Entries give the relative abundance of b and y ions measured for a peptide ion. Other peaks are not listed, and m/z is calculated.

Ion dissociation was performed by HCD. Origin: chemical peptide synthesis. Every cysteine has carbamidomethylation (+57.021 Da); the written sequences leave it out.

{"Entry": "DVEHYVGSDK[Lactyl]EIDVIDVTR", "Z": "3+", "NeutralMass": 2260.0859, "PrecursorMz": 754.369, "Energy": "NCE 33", "MZ": [175.119, 215.103, 375.235, 481.204, 490.262, 603.346, 644.267, 702.414, 743.336, 800.357, 817.441, 887.389, 930.525, 1002.416, 1059.568, 1202.532, 1331.575], "int": [35, 6, 23, 14, 27, 50, 32, 40, 37, 12, 100, 9, 40, 14, 19, 13, 17], "assignment": ["y1+", "b2+", "y3+", "b4+", "y4+", "y5+", "b5+", "y6+", "b6+", "b7+", "y7+", "b8+", "y8+", "b9+", "y9+", "b10+", "b11+"]}

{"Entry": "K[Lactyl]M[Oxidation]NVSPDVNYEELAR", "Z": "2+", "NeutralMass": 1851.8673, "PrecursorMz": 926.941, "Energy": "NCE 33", "MZ": [175.119, 246.156, 348.159, 462.202, 488.283, 561.270, 894.432, 993.500, 1205.580, 1292.612, 1391.680, 1505.723], "int": [84, 9, 38, 25, 13, 12, 16, 17, 100, 89, 17, 31], "assignment": ["y1+", "y2+", "b2+", "b3+", "y4+", "b4+", "y7+", "y8+", "y10+", "y11+", "y12+", "y13+"]}

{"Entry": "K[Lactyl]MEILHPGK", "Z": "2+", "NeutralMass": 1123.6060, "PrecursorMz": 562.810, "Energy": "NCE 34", "MZ": [147.113, 204.134, 332.164, 412.720, 461.206, 574.291, 687.375, 824.433], "int": [100, 7, 24, 23, 66, 73, 64, 58], "assignment": ["y1+", "y2+", "b2+", "b6++", "b3+", "b4+", "b5+", "b6+"]}

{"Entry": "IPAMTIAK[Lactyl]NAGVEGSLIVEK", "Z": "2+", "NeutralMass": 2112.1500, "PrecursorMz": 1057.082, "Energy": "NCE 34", "MZ": [147.113, 211.144, 276.155, 282.181, 375.224, 488.308, 514.269, 745.445, 874.488, 1030.578, 1215.658], "int": [100, 42, 48, 29, 43, 22, 36, 34, 23, 30, 34], "assignment": ["y1+", "b2+", "y2+", "b3+", "y3+", "y4+", "b5+", "y7+", "y8+", "y10+", "y12+"]}

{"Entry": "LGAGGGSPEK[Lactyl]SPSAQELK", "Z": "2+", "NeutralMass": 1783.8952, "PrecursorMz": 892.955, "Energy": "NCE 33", "MZ": [147.113, 171.113, 242.150, 260.197, 299.171, 389.239, 413.214, 500.246, 517.298, 588.335, 643.335, 772.420, 859.452, 1059.568, 1188.611, 1285.663, 1372.695], "int": [37, 39, 9, 33, 8, 16, 8, 9, 19, 18, 26, 100, 75, 26, 10, 57, 9], "assignment": ["y1+", "b2+", "b3+", "y2+", "b4+", "y3+", "b6+", "b7+", "y4+", "y5+", "y11++", "y7+", "y8+", "y9+", "y10+", "y11+", "y12+"]}

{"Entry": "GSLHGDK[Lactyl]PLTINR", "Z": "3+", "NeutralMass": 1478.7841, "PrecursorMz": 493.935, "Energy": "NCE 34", "MZ": [145.061, 175.119, 252.150, 258.145, 289.162, 357.219, 384.188, 395.204, 402.246, 432.714, 452.225, 489.256, 503.294, 539.780, 567.252, 611.831, 616.378, 653.344, 713.430, 767.368, 864.421, 977.505, 1085.595], "int": [1, 16, 1, 1, 11, 6, 11, 11, 27, 13, 4, 1, 100, 1, 18, 1, 26, 1, 35, 49, 1, 2, 1], "assignment": ["b2+", "y1+", "y4++", "b3+", "y2+", "y6++", "b7++", "b4+", "y3+", "b8++", "b5+", "b9++", "y4+", "b10++", "b6+", "y10++", "y5+", "b12++", "y6+", "b7+", "b8+", "b9+", "y9+"]}

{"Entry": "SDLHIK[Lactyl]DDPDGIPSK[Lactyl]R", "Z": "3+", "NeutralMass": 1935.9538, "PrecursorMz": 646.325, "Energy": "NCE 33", "MZ": [175.119, 280.164, 316.150, 375.235, 453.209, 462.267, 498.735, 547.262, 559.320, 566.293, 586.283, 633.286, 672.404, 729.425, 766.409, 844.452, 881.436, 996.463, 1093.516, 1208.543, 1265.564], "int": [16, 27, 3, 1, 11, 11, 3, 7, 100, 9, 2, 3, 1, 20, 6, 3, 6, 18, 9, 2, 15], "assignment": ["y1+", "y4++", "b3+", "y2+", "b4+", "y3+", "b8++", "b9++", "y4+", "b5+", "y10++", "b11++", "y5+", "y6+", "b6+", "y7+", "b7+", "b8+", "b9+", "b10+", "b11+"]}

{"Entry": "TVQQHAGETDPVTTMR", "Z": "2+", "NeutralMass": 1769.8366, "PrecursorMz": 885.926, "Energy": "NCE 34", "MZ": [175.119, 201.123, 306.159, 329.182, 407.207, 457.241, 508.255, 594.299, 657.809, 665.337, 704.376, 722.358, 785.868, 819.403, 835.402, 851.401, 920.451, 1049.493, 1067.475, 1106.515, 1177.552, 1314.611, 1442.669], "int": [28, 9, 3, 11, 4, 4, 5, 12, 16, 10, 100, 3, 3, 5, 3, 3, 12, 6, 12, 45, 46, 21, 3], "assignment": ["y1+", "b2+", "y2+", "b3+", "y3+", "b4+", "y4+", "b5+", "y12++", "b6+", "y6+", "b7+", "y14++", "y7+", "y15++", "b8+", "y8+", "y9+", "b10+", "y10+", "y11+", "y12+", "y13+"]}

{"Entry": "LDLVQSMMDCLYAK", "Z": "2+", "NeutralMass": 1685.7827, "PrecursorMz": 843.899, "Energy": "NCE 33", "MZ": [147.113, 218.150, 229.118, 342.202, 381.213, 441.271, 494.297, 569.329, 654.328, 769.355, 900.395, 1031.436, 1118.468, 1246.526, 1345.595], "int": [19, 21, 81, 100, 29, 10, 14, 3, 30, 25, 26, 24, 63, 31, 15], "assignment": ["y1+", "y2+", "b2+", "b3+", "y3+", "b4+", "y4+", "b5+", "y5+", "y6+", "y7+", "y8+", "y9+", "y10+", "y11+"]}

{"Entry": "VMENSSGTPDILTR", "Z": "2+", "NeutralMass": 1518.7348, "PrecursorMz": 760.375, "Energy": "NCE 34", "MZ": [175.119, 231.116, 360.159, 389.251, 502.335, 714.414, 815.462, 872.484, 959.516, 1046.548, 1160.591, 1289.633], "int": [100, 27, 8, 13, 35, 84, 14, 48, 55, 40, 49, 42], "assignment": ["y1+", "b2+", "b3+", "y3+", "y4+", "y6+", "y7+", "y8+", "y9+", "y10+", "y11+", "y12+"]}

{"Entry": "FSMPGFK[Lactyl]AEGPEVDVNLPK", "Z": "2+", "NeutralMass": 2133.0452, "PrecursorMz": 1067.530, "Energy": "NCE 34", "MZ": [147.113, 235.108, 244.166, 357.250, 471.293, 570.361, 685.388, 784.456, 867.407, 884.959, 1010.552, 1067.573, 1196.616, 1267.653, 1467.769, 1671.859, 1768.912], "int": [14, 15, 100, 10, 21, 21, 16, 5, 3, 17, 21, 59, 28, 38, 13, 3, 5], "assignment": ["y1+", "b2+", "y2+", "y3+", "y4+", "y5+", "y6+", "y7+", "b7+", "y16++", "y9+", "y10+", "y11+", "y12+", "y13+", "y15+", "y16+"]}

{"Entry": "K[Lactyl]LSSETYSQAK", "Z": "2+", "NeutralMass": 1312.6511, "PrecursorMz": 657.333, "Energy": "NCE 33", "MZ": [147.113, 218.150, 314.207, 346.208, 349.179, 401.239, 433.241, 488.271, 596.304, 617.314, 697.352, 718.362, 826.394, 881.425, 913.426, 1000.458, 1113.542], "int": [4, 5, 18, 5, 1, 14, 16, 1, 8, 1, 12, 1, 8, 1, 19, 100, 18], "assignment": ["y1+", "y2+", "b2+", "y3+", "y6++", "b3+", "y4+", "b4+", "y5+", "b5+", "y6+", "b6+", "y7+", "b7+", "y8+", "y9+", "y10+"]}